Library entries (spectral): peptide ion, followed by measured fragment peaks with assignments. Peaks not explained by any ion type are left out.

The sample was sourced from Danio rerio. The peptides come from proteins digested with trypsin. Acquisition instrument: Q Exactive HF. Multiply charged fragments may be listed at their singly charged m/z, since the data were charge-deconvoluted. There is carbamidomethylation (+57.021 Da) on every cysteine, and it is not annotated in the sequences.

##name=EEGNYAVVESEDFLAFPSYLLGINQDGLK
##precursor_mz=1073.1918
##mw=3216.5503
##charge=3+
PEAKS
> 277.154 4 int. YL,
> 317.219 5 y3,
> 330.147 5 int. PSY-18,
> 348.156 6 int. PSY,
> 432.245 9 y4,
> 461.240 6 int. PSYL,
> 543.279 3 y5-17,
> 575.213 9 b5-18,
> 674.343 21 y6,
> 709.382 5 y13^2+,
> 745.320 4 b7-18,
> 746.299 9 b7-17,
> 763.331 21 b7,
> 844.454 63 y8,
> 862.403 4 b8,
> 957.543 21 y9,
> 991.451 4 b9,
> 1070.625 8 y10,
> 1233.660 4 y11,
> 1322.516 6 b12,
> 1400.734 4 y13-17,
> 1417.765 100 y13,
> 1469.590 4 b13,
> 1564.809 11 y14
Probability correct: 99%

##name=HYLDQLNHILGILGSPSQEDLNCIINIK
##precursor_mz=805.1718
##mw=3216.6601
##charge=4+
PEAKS
> 227.177 9 int. IL,
> 228.135 16 int. LN,
> 260.198 12 y2,
> 273.134 8 a2,
> 313.152 11 int. PSQ,
> 374.243 29 y3,
> 487.326 30 y4,
> 511.245 41 b8^2+,
> 557.217 16 int. PSQED,
> 567.782 20 b9^2+,
> 600.407 14 y5,
> 709.387 41 b12^2+,
> 760.437 26 y6,
> 794.449 10 b14^2+,
> 837.938 15 b15^2+,
> 874.482 27 y7,
> 987.561 17 y8,
> 1102.588 19 y9,
> 1116.559 10 b9-18,
> 1231.645 24 y10,
> 1304.675 100 b11
Probability correct: 99%

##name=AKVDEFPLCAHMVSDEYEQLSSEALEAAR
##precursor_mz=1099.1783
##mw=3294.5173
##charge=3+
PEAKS
> 246.156 5 y2,
> 299.208 12 b3,
> 317.195 7 y3,
> 414.236 9 b4,
> 446.239 10 y4,
> 543.282 6 b5,
> 630.363 10 y6,
> 634.810 7 b11^2+,
> 690.348 23 b6,
> 749.863 12 b13^2+,
> 759.400 7 y7,
> 846.432 31 y8,
> 850.899 12 b15^2+,
> 933.466 100 y9,
> 1046.548 45 y10,
> 1131.536 7 b10,
> 1174.613 19 y11,
> 1268.600 9 b11,
> 1303.618 57 y23^2+,
> 1399.657 15 b12,
> 1466.707 19 y13,
> 1548.719 6 y27^2+,
> 1595.747 10 y14,
> 1797.829 15 y16,
> 1829.843 12 b16,
> 1896.869 12 y17,
> 2121.921 20 b18,
> 2249.990 26 b19,
> 2363.068 19 b20,
> 2997.349 29 y26,
> 3096.380 30 y27
Probability correct: 99%

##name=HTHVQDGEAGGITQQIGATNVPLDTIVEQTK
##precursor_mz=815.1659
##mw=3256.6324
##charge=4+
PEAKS
> 230.114 3 int. TQ,
> 248.161 3 y2,
> 427.219 3 int. PLDT,
> 505.262 7 y4,
> 604.332 15 y5,
> 643.301 4 b13-18^2+,
> 716.339 3 b14^2+,
> 717.416 3 y6,
> 818.468 6 y7,
> 904.388 7 b8,
> 933.491 15 y8,
> 975.424 7 b9,
> 1032.453 5 b10,
> 1046.573 7 y9,
> 1049.506 3 b21-17^2+,
> 1089.473 27 b11,
> 1125.607 5 y10-18,
> 1143.632 100 y10,
> 1174.564 3 a12,
> 1202.554 21 b12,
> 1303.606 10 b13,
> 1559.718 29 b15,
> 1672.802 13 b16,
> 1729.833 12 b17,
> 1800.853 9 b18,
> 1883.904 4 b19-18,
> 1997.951 4 b20-18,
> 2015.945 9 b20,
> 2115.022 15 b21
Probability correct: 99%